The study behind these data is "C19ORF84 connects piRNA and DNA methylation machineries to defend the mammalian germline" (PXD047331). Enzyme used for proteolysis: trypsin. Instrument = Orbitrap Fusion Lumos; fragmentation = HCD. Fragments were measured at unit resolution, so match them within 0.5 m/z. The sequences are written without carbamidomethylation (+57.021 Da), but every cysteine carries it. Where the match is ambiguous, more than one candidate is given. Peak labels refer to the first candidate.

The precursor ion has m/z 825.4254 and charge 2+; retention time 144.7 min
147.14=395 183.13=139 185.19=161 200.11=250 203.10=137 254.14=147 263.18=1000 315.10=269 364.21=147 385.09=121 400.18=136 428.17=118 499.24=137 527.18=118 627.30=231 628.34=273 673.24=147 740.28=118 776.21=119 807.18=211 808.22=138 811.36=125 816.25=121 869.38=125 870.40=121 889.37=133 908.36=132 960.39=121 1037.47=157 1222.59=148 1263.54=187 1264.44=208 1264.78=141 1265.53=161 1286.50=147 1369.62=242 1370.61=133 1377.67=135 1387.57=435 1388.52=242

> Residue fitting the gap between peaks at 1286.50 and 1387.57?
The spacing comes out at 101.07. That corresponds to threonine (T), residue mass 101.05.

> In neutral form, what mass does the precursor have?
Result 1648.836 Da; calc: (m/z − 1.00728) × 2.

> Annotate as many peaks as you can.
183.13,b2-NH3+
200.11,b2+
263.18,y2+
315.10,b3+
364.21,y3+
400.18,a4+
428.17,b4+
499.24,b5+
816.25,precursor-H2O++
889.37,b8+
1222.59,y10+
1286.50,b11+
1369.62,b12-H2O+
1387.57,b12+
1388.52,b12+ isotope

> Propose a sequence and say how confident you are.
AQDLALNYHFLTPF (prob. 90%)

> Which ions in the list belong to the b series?
b2, b3, b4, b5, b8, b11 and b12.

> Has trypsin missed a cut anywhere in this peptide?
None.

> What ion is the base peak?
Assignment for m/z 263.18: y2+, i.e. the last 2 residues (PF), charge 1+.